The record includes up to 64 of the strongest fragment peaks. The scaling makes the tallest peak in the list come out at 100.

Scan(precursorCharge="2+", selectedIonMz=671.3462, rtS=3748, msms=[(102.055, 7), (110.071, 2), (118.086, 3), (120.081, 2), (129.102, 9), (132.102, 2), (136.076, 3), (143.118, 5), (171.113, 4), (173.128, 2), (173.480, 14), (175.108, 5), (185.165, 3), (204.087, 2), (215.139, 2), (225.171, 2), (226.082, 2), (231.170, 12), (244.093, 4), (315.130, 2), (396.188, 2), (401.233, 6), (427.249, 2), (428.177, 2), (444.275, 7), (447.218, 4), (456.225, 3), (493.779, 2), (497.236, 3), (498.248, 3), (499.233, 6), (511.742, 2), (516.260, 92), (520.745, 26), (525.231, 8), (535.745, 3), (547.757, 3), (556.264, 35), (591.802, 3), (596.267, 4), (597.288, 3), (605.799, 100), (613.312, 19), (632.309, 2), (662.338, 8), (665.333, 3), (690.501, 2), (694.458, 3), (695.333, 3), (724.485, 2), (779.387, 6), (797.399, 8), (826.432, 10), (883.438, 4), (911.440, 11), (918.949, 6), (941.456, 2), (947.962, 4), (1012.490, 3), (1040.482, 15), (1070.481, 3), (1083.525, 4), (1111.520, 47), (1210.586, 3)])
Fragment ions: 102.055: E immonium, 132.102: y1, 143.118: int(AV-CO), 171.113: int(AV), 226.082: int(NE-H2O), 231.170: y2, 244.093: int(NE), 315.130: int(NEA), 396.188: int(PPSN), 401.233: b3, 428.177: int(PSNE), 447.218: b8-H2O²⁺, 456.225: b8²⁺, 498.248: b4-H2O, 499.233: b4-NH3, 511.742: b9-H2O²⁺, 516.260: b4, 520.745: b9²⁺, 525.231: int(PPSNE), 556.264: b10²⁺, 596.267: int(PPSNEA), 597.288: b11-NH3²⁺, 605.799: b11²⁺, 613.312: b5, 662.338: precursor-H2O²⁺, 779.387: b7-H2O, 797.399: b7, 826.432: y8, 911.440: b8, 941.456: y9, 1012.490: a9, 1040.482: b9, 1083.525: a10, 1111.520: b10, 1210.586: b11
Top candidate: RLMDPPSNEAVL
Estimated confidence: high, 99%
Alternatives: none close
Calculated monoisotopic mass: 1340.6758 Da; Precursor mass error: +1.5 ppm; Share of listed intensity explained: 82%; Bonds covered: 8 of 11; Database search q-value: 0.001; From protein: ATP-dependent DNA/RNA helicase DHX36 (DHX36, Q9H2U1); Taxon: Homo sapiens

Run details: Origin (species): Homo sapiens. Conditions of this sample: run type: fraction series; strain: SK-N-MC expressing HLA-A*02:01; material: cells; health: Ewing sarcoma; treatment: interferon gamma; dose: 100 IU/mL; time: 24 h; extract: HLA class I peptides (bb7.2 immunoprecipitation); fraction: 9. Digestion enzyme: none used. The instrument was Orbitrap Fusion, and the fragmentation method was HCD.